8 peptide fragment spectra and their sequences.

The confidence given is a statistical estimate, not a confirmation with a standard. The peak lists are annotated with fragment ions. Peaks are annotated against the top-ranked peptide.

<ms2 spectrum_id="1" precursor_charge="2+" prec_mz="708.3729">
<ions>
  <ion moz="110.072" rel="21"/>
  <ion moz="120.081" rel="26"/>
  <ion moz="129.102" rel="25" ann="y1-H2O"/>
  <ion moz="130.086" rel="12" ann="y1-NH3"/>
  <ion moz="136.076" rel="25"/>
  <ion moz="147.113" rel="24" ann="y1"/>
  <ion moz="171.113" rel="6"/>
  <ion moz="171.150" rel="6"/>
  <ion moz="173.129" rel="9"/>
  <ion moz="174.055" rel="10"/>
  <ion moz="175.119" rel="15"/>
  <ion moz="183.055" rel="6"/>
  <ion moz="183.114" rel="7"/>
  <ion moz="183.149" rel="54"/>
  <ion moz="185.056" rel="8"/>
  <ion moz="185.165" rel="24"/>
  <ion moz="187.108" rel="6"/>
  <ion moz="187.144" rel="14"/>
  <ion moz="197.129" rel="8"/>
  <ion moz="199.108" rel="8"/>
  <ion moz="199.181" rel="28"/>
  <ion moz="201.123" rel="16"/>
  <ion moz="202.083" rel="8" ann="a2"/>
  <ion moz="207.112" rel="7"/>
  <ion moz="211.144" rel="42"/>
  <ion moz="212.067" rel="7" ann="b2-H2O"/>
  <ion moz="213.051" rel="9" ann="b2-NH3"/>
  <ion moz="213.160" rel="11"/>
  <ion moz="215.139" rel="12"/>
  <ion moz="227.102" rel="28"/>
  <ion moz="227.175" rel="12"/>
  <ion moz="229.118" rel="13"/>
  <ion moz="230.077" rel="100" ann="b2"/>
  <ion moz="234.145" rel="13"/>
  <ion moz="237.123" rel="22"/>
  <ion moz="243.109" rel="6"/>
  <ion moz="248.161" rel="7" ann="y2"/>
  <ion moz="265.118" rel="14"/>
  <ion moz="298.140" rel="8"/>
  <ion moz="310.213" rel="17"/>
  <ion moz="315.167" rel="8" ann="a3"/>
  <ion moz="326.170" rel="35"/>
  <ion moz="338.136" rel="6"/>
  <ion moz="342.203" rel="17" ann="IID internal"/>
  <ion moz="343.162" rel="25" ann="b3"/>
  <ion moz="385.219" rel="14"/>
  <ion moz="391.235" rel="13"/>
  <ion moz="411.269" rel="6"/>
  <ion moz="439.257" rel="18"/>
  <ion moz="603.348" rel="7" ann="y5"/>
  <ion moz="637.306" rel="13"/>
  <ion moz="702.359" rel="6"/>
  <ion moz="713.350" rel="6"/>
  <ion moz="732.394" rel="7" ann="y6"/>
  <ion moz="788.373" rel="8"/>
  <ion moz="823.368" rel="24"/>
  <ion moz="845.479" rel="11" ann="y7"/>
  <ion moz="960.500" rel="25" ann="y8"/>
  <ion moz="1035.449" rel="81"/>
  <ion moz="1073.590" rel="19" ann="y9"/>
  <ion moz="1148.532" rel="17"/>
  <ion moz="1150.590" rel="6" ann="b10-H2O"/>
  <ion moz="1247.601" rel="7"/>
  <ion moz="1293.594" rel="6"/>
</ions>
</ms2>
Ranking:
  DNIIDLENQITK	near certain
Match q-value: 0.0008

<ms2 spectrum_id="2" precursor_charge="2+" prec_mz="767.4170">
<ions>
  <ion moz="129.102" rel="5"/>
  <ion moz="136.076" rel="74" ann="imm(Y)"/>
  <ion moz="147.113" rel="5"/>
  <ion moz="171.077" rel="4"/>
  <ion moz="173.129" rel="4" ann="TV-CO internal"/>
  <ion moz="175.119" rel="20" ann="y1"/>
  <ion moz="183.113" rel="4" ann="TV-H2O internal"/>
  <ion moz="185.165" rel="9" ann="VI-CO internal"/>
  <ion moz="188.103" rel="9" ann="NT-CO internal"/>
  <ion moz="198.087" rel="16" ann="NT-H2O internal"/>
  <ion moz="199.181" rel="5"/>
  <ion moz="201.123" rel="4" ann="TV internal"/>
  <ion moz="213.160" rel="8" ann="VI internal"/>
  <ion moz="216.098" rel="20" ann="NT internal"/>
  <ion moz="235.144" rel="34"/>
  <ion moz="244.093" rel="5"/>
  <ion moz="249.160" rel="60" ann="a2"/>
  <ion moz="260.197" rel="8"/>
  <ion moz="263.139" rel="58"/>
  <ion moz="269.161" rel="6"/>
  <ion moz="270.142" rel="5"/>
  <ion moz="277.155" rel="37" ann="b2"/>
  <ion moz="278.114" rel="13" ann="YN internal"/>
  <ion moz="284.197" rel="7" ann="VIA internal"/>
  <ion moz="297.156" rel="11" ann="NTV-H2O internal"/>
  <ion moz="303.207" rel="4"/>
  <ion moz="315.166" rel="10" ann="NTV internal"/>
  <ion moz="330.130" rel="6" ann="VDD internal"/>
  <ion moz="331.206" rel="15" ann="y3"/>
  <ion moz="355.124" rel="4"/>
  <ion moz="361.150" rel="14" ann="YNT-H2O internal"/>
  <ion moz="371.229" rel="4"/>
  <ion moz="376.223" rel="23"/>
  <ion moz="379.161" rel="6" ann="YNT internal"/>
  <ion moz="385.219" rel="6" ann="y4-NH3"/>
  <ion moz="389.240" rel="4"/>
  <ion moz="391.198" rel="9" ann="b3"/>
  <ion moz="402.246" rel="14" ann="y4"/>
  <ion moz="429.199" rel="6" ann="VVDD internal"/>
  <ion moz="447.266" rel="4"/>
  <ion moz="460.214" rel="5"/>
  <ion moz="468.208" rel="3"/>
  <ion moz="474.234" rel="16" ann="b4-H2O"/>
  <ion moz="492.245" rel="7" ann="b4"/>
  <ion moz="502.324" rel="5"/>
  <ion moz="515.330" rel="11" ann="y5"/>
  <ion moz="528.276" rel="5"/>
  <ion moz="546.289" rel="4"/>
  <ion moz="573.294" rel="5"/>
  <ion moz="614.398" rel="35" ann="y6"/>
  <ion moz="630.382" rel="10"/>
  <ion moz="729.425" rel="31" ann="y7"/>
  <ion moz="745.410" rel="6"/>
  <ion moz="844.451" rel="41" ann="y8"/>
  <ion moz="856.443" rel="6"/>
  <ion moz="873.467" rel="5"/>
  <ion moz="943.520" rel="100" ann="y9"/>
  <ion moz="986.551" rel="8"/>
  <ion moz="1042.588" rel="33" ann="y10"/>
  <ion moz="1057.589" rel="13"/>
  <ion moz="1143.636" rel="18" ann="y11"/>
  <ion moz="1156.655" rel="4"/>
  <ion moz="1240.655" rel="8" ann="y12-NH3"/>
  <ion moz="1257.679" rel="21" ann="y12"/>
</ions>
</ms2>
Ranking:
  LYNTVVDDVIAGVR	near certain
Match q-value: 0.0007

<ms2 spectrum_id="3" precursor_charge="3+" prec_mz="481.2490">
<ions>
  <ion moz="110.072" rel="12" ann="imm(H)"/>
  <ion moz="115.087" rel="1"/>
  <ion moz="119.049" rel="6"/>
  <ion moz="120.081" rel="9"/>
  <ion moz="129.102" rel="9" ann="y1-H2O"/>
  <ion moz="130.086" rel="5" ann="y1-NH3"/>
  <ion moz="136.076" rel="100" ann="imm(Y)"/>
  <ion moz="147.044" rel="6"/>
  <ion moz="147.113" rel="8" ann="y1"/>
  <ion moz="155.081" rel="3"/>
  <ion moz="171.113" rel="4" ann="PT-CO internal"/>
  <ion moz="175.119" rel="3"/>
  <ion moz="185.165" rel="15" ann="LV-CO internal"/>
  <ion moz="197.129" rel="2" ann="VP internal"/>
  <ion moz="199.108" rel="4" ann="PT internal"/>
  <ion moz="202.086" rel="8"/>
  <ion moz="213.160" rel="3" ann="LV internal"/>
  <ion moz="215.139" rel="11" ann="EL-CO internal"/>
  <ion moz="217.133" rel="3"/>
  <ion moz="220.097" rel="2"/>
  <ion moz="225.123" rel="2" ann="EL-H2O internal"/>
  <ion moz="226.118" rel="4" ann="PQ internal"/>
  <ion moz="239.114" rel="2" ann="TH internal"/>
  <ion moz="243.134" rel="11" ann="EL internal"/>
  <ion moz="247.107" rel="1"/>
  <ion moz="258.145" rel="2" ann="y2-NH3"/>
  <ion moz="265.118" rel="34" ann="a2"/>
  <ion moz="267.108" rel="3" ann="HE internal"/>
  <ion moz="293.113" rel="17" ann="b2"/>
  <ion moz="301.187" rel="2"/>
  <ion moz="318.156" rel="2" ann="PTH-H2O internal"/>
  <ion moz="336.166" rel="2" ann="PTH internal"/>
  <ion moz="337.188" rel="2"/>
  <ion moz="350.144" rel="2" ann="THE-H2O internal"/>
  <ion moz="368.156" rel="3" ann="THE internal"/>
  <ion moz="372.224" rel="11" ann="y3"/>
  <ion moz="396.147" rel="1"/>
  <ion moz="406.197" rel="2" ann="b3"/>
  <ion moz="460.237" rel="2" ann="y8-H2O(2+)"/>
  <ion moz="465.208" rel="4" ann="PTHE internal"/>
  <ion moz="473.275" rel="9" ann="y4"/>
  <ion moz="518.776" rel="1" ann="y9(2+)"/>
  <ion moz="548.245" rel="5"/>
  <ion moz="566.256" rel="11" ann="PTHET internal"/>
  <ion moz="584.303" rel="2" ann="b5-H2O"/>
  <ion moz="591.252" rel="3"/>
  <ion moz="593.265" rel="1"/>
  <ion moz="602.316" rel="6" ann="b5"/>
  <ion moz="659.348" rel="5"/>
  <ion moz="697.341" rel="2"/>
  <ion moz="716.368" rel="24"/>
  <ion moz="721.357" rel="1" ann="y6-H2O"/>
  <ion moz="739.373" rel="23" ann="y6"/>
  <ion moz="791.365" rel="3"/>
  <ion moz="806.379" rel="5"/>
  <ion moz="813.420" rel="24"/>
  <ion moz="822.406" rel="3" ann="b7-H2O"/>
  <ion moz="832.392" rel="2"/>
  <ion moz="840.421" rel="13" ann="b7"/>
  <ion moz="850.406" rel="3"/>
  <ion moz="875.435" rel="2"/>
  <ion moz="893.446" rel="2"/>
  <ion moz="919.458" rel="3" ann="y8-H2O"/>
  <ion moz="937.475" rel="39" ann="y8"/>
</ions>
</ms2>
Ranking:
  YELVPTHETPQK	near certain
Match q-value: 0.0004

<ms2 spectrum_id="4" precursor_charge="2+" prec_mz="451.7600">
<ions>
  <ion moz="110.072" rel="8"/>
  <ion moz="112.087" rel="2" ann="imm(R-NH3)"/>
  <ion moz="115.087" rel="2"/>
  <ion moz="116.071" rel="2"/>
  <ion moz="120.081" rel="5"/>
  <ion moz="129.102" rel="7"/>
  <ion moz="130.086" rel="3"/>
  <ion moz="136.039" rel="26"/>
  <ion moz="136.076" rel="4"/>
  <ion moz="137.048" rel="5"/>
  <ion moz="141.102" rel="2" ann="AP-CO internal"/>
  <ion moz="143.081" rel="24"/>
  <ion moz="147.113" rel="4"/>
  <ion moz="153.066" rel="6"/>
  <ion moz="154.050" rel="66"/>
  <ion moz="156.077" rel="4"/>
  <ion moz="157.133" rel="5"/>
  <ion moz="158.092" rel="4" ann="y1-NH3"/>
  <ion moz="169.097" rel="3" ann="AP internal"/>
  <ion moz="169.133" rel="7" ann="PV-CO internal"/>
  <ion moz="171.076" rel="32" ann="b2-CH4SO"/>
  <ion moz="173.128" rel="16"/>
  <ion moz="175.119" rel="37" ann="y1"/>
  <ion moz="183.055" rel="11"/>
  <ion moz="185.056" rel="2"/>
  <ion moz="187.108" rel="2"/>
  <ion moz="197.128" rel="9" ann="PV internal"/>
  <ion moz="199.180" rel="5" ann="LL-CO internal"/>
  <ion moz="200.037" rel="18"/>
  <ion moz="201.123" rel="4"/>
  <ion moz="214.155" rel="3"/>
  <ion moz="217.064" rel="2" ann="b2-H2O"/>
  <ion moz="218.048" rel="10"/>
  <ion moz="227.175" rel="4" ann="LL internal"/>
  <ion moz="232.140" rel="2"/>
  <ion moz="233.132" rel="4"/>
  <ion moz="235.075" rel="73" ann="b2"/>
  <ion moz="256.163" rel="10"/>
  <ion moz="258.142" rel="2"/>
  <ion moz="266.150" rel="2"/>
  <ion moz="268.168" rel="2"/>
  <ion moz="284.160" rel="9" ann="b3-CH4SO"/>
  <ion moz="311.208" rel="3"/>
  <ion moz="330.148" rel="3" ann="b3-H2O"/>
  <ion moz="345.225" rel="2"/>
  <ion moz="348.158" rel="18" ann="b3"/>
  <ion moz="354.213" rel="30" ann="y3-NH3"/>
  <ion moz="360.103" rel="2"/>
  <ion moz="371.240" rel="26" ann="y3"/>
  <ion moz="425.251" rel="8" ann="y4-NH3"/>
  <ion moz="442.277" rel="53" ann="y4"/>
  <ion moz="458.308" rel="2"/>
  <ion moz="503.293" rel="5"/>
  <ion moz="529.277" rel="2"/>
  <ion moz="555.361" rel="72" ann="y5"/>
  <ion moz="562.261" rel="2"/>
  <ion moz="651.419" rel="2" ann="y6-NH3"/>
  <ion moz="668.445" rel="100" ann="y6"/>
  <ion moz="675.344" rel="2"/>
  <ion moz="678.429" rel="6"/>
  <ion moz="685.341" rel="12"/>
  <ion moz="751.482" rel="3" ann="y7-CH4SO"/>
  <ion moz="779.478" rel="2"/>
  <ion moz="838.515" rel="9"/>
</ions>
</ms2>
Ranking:
  SM(ox)LLAPVR	near certain
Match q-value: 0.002

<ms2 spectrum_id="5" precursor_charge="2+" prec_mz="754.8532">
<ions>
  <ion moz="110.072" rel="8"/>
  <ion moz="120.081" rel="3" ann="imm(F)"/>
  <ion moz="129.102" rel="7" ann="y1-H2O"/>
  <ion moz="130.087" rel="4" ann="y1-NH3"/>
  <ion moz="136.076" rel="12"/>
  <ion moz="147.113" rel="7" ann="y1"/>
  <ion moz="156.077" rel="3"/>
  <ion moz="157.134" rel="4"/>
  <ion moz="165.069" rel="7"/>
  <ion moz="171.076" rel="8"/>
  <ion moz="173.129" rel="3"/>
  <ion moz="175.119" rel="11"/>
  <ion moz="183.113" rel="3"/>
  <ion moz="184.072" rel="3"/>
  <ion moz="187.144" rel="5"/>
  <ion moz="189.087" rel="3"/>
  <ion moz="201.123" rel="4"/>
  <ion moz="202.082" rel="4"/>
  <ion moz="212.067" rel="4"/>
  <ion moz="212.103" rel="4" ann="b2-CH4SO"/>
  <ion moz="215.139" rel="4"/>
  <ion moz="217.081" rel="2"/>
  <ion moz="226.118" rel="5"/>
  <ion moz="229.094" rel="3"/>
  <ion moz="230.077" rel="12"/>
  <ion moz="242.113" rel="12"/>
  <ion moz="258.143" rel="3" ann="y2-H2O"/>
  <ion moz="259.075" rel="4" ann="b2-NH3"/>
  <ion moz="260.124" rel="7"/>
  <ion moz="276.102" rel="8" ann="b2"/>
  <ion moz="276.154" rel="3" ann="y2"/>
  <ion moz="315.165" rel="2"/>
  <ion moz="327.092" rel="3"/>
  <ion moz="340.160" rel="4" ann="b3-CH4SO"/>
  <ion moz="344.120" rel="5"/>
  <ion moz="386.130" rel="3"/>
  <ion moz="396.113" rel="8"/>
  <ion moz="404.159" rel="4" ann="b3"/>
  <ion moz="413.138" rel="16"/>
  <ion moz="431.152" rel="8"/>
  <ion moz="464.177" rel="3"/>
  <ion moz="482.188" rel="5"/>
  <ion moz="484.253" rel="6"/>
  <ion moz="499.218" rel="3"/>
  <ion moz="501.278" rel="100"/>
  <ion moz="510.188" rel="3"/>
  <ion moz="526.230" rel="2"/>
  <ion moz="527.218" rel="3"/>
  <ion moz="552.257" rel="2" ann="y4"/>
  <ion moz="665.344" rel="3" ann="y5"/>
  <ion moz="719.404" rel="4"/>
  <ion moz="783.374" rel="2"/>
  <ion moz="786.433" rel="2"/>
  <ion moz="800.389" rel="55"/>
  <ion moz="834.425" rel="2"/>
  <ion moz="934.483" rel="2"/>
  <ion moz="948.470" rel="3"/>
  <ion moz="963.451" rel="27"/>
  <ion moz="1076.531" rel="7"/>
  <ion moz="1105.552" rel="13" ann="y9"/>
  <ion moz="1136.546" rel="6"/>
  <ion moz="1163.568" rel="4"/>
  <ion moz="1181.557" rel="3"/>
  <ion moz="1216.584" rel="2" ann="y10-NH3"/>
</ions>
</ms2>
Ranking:
  M(ox)QQPNTQLEFEK	very likely
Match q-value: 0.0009

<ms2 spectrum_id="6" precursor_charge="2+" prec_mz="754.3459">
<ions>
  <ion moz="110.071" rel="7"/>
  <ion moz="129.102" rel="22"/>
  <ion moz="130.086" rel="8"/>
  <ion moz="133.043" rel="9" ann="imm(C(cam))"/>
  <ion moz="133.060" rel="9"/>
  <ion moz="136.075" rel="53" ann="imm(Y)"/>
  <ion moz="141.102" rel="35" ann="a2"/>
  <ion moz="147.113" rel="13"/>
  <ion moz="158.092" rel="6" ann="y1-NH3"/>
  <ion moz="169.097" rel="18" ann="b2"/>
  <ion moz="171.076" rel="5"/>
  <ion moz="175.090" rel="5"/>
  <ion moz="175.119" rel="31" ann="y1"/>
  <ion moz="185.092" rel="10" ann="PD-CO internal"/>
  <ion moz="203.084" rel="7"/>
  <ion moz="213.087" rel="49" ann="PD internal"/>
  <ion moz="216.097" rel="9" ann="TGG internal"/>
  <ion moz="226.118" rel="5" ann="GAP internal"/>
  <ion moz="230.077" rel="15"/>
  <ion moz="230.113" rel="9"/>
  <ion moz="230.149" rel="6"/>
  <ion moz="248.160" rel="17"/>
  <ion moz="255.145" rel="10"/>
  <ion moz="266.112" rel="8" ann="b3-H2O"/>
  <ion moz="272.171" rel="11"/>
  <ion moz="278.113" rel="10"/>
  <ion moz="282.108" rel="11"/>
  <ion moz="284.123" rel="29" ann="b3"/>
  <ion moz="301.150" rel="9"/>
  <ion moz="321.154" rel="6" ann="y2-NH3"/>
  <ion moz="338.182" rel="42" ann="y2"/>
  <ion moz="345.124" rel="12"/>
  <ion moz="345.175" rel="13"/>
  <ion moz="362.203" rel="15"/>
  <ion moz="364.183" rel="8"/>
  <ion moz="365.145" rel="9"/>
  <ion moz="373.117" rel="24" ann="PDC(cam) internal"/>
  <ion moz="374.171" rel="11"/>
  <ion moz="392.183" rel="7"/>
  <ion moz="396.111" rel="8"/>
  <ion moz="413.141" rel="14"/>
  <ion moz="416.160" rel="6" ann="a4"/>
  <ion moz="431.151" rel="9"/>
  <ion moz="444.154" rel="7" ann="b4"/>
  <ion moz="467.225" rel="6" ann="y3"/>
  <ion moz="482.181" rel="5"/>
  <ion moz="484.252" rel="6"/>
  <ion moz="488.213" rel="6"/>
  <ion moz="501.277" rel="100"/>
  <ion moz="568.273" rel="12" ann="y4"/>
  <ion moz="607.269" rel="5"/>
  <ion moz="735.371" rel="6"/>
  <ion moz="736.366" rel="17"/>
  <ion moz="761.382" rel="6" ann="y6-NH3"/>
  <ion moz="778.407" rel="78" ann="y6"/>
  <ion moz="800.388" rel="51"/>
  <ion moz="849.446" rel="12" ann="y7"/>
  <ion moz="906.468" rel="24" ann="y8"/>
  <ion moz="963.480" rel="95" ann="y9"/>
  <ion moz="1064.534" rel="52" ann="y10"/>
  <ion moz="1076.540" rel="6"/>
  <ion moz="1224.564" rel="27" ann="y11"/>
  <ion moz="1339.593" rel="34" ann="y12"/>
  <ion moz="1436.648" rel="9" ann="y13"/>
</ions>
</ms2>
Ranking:
  APDC(cam)TGGAPITEYR	near certain
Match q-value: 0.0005

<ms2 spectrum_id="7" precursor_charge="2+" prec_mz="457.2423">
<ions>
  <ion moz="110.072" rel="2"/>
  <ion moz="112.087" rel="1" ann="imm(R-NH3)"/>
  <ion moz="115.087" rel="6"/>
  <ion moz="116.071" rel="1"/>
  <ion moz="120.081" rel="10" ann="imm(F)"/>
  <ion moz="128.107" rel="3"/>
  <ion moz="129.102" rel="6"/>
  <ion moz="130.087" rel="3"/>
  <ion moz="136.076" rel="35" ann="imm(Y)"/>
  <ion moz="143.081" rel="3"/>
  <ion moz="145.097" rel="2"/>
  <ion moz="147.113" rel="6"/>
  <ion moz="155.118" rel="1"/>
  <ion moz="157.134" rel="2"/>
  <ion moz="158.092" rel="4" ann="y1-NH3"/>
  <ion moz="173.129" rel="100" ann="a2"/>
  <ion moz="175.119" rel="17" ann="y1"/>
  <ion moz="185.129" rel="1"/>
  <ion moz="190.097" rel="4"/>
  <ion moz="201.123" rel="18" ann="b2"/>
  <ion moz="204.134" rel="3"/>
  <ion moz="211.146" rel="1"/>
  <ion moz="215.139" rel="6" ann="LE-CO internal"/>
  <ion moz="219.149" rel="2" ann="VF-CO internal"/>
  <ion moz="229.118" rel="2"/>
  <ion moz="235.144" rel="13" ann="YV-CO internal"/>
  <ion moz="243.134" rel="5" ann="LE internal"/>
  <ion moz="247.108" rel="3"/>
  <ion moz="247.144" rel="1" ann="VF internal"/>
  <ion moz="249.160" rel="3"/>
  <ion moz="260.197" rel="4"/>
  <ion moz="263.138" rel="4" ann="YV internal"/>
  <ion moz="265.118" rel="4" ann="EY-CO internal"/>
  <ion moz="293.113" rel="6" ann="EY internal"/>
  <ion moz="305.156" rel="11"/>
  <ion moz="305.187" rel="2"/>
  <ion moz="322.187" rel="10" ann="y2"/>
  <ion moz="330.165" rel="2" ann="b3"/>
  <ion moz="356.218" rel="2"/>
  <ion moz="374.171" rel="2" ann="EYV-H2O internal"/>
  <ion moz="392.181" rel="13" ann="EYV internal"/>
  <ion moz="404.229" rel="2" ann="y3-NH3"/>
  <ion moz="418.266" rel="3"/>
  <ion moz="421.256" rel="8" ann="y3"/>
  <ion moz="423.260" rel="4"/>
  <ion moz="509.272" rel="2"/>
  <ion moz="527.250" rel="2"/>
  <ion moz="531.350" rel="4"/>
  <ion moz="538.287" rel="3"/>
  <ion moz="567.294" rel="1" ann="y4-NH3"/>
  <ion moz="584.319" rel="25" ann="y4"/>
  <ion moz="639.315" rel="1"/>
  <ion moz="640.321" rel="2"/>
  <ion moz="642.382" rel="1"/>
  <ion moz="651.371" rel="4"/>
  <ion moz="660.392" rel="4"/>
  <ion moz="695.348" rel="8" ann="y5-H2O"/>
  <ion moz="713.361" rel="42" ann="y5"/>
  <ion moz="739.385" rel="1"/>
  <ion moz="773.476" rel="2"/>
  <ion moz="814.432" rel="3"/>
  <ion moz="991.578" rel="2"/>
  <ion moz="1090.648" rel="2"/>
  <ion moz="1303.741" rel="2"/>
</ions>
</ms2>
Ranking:
  SLEYVFR	near certain
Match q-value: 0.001

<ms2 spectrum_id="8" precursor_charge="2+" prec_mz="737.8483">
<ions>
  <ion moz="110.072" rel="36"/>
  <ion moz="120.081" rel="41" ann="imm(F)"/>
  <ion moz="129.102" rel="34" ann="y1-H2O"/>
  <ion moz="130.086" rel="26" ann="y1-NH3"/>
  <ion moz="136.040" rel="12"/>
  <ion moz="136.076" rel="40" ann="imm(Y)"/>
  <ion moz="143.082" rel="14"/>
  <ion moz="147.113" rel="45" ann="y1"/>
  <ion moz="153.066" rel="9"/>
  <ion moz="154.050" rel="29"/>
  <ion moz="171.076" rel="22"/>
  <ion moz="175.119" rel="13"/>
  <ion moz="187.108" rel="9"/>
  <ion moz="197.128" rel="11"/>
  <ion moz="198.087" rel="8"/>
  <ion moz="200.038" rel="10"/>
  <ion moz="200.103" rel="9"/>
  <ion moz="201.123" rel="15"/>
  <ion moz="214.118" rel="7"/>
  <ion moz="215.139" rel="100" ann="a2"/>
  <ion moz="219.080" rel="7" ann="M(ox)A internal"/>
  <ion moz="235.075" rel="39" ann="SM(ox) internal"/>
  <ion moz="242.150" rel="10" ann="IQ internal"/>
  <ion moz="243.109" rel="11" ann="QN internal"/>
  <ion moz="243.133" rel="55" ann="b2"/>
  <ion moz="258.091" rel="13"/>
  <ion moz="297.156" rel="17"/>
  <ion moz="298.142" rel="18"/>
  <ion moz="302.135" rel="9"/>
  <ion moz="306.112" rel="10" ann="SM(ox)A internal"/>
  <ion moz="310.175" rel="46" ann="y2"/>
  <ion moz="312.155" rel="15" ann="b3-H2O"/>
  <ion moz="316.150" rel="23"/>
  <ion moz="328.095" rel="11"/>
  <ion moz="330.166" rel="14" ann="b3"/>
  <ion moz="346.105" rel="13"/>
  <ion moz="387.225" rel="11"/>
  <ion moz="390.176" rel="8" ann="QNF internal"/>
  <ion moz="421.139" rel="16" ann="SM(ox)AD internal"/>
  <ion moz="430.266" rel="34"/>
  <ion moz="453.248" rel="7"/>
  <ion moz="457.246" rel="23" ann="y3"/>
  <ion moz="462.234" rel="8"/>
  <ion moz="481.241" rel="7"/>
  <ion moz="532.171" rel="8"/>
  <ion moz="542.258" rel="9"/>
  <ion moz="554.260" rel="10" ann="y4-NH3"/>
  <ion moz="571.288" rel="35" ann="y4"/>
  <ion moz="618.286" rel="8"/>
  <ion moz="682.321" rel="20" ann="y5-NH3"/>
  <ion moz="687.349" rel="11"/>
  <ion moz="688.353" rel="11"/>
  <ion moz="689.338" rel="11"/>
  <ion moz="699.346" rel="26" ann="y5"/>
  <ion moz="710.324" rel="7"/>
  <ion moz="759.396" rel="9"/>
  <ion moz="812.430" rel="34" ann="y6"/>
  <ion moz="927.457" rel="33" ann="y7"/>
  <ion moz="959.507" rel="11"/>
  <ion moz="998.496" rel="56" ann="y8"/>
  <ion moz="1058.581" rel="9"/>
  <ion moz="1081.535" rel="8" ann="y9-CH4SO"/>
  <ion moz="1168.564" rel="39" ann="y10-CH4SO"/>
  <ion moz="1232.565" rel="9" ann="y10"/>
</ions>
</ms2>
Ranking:
  LESM(ox)ADIQNFYK	near certain
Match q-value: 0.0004

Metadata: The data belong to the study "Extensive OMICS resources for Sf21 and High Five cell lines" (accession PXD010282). Species listed for the study: Spodoptera frugiperda and Trichoplusia ni. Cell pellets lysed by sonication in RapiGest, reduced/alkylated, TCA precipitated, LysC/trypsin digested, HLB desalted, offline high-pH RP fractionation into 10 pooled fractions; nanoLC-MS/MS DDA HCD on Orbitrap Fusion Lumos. Digestion of the proteins employed trypsin. Where isotope peaks gave a fragment's charge, it was converted to its singly charged m/z.